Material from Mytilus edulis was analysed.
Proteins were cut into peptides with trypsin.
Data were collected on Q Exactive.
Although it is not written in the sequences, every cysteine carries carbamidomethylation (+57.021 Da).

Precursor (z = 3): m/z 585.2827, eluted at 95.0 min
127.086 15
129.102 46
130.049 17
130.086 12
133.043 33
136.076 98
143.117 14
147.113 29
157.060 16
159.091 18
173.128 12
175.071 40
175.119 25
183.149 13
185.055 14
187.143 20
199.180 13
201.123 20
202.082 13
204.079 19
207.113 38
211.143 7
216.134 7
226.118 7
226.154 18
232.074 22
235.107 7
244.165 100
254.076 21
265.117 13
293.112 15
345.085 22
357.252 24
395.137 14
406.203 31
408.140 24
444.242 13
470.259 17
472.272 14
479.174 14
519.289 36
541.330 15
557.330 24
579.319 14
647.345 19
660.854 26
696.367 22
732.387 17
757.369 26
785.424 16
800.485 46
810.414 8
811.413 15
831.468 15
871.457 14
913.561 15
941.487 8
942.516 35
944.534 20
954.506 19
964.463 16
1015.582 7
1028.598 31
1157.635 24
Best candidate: DSCAYEDISKLDLPK, very high
PTMs: only the fixed ones; Calculated monoisotopic mass: 1752.8240 Da; Error: +1.3 ppm; Share of listed intensity explained: 49%; Bond coverage: 10 of 14; Order not shown by the fragments: D1-C3, S9-L11
Assigned peaks: 244.17 -> y2; 136.08 -> imm(Y); 129.10 -> y1-H2O; 800.49 -> y7; 175.07 -> a2; 133.04 -> imm(C(cam)); 1028.60 -> y9; 147.11 -> y1; 660.85 -> y11^2; 1157.64 -> y10; 408.14 -> internal YED; 357.25 -> y3; 696.37 -> y12^2; 345.09 -> b3-H2O; 226.15 -> y2-H2O; 913.56 -> y8; 472.27 -> y4; 579.32 -> y10^2; 185.06 -> b2-H2O; 479.17 -> internal AYED; 395.14 -> internal CAY; 444.24 -> internal DISK; 130.09 -> y1-NH3